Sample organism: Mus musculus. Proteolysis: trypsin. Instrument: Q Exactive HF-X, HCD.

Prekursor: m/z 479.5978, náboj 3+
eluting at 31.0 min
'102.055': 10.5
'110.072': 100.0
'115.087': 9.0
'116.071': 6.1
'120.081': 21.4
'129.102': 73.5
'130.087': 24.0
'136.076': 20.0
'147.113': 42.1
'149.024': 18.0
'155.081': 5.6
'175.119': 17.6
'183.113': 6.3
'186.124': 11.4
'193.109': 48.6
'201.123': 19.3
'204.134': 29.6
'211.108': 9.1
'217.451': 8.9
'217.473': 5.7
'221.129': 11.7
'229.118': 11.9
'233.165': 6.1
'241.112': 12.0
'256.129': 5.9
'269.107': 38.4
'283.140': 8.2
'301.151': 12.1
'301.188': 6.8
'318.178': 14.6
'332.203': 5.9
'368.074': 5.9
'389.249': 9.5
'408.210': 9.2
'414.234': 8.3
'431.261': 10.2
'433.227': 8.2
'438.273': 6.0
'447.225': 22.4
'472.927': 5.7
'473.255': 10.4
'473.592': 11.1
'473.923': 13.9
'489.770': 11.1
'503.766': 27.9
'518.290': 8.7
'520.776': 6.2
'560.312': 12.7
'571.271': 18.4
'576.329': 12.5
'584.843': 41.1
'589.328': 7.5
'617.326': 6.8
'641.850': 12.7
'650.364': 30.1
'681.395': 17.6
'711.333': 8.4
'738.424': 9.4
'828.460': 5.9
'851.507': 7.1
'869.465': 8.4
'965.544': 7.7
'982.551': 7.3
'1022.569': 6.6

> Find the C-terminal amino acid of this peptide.
K (lysine).

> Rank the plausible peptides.
HMGPSRNLLLNGK
Estimated probability: 0.99

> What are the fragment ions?
  147.113 y1+
  204.134 y2+
  318.178 y3+
  431.261 y4+
  584.843 y11++
  650.364 y12++
  269.107 b2+
  447.225 b8++
  503.766 b9++
  560.312 b10++
  617.326 b11++
  129.102 y1-H2O+
  130.087 y1-NH3+
  186.124 y2-H2O+
  301.151 y3-NH3+
  414.234 y4-NH3+
  576.329 y11-NH3++
  641.850 y12-NH3++
  241.112 a2+
  473.592 parent-H2O+++
  473.923 parent-NH3+++
  155.081 int GP
  110.072 Imm-H

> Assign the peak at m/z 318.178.
Ion: y3+. m/z: 318.178. Corresponds to the last 3 residues (NGK), charge 1+.